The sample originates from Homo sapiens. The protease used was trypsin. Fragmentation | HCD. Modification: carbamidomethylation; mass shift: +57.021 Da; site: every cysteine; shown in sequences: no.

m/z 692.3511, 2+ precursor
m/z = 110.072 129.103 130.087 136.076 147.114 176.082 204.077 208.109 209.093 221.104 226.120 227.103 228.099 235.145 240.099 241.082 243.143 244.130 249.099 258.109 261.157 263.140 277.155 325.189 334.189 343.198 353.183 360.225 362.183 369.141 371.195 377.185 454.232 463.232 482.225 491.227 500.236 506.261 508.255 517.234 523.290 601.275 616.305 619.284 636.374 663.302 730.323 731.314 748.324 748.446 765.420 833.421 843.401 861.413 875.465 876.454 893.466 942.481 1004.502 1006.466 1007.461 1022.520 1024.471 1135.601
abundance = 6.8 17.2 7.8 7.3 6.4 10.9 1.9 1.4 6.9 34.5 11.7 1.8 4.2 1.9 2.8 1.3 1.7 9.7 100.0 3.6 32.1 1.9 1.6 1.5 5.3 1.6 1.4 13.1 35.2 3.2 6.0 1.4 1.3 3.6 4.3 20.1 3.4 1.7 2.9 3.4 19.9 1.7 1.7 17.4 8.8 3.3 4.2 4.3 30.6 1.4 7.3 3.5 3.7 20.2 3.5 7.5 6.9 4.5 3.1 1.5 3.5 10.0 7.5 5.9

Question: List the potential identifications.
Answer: [-17.0265]-QHLEQEIYVNK
Conf.: 0.99

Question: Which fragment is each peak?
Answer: y1 = 147.114, y2 = 261.157, y3 = 360.225, y4 = 523.290, y5 = 636.374, y6 = 765.420, y8 = 1022.520, y9 = 1135.601, b2 = 249.099, b3 = 362.183, b4 = 491.227, b5 = 619.284, b6 = 748.324, b7 = 861.413, b8 = 1024.471, y1-H2O = 129.103, y1-NH3 = 130.087, y2-NH3 = 244.130, y3-NH3 = 343.198, y4-NH3 = 506.261, y7-H2O = 875.465, y7-NH3 = 876.454, y8-H2O = 1004.502, b5-H2O = 601.275, b6-H2O = 730.323, b7-H2O = 843.401, b8-H2O = 1006.466, b8-NH3 = 1007.461, a2 = 221.104, a3 = 334.189, a4 = 463.232, a7 = 833.421, internal YV-CO = 235.145, internal EQ-H2O = 240.099, internal EQ = 258.109, internal YV = 263.140, internal IY = 277.155, internal LEQ-H2O = 353.183, internal LEQ = 371.195, internal YVN = 377.185, internal LEQE = 500.236, internal HLEQ = 508.255, immonium H = 110.072, immonium Y = 136.076

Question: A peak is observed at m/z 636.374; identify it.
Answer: The ion observed at m/z 636.374 is y5. It represents the last 5 residues (IYVNK), charge 1+.

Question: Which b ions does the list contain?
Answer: b2, b3, b4, b5, b6, b7 and b8.